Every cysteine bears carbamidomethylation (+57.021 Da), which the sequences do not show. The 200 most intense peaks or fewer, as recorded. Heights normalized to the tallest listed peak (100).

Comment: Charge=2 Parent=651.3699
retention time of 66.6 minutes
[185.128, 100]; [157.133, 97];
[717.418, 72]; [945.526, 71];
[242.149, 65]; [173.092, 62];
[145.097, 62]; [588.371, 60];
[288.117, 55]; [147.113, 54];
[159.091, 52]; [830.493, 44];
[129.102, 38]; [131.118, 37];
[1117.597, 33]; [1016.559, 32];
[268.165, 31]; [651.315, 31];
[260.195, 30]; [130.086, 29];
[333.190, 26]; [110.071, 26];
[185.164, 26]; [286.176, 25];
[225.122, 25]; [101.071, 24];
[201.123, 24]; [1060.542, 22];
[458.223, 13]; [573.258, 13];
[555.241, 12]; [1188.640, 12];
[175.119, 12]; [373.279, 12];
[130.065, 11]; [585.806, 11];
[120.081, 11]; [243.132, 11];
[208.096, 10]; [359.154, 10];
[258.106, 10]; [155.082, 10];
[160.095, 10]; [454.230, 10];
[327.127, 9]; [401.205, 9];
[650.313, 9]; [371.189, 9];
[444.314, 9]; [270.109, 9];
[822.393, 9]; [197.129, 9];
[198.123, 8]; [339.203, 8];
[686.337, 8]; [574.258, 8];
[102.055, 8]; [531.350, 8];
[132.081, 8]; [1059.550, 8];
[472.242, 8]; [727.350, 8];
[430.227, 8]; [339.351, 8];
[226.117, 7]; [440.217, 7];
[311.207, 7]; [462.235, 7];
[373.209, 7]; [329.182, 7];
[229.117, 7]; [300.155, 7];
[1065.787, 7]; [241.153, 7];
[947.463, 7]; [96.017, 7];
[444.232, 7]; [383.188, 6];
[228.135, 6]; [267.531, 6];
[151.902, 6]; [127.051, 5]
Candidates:
1. IATADIEGSALLK - very strong, 99%
Mods: none
Calculated mass: 1300.7238 Da
Backbone bonds with an ion: 12 of 12
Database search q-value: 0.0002
Protein match: Oxidation resistance protein 1 (OXR1, A0ABI7WIA0)
Position in protein: 534-546
Protein's organism: Felis catus
Precursor neutral mass: 1300.725 Da
Peak assignments: [(102.06, "immonium E"), (129.10, "y1-H2O"), (130.09, "y1-NH3"), (145.10, "internal AT-CO"), (147.11, "y1"), (155.08, "internal AT-H2O"), (157.13, "a2"), (173.09, "internal AT"), (185.13, "b2"), (201.12, "internal DI-CO"), (225.12, "internal IE-H2O"), (229.12, "internal DI"), (243.13, "internal IE"), (260.20, "y2"), (268.17, "b3-H2O"), (270.11, "internal TAD-H2O"), (286.18, "b3"), (288.12, "internal TAD"), (300.16, "internal ADI"), (329.18, "internal GSAL"), (339.20, "b4-H2O"), (359.15, "internal ATAD"), (373.28, "y3"), (444.31, "y4"), (454.23, "b5-H2O"), (472.24, "b5"), (531.35, "y5"), (588.37, "y6"), (717.42, "y7"), (830.49, "y8"), (945.53, "y9"), (1016.56, "y10"), (1117.60, "y11"), (1188.64, "y12")]

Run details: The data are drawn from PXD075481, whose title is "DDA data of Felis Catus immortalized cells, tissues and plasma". The sample under study is from Felis catus. Sample details: material: brain tissue; health: healthy. Cleaved with trypsin. Spectra from Q Exactive HF, fragmentation method HCD.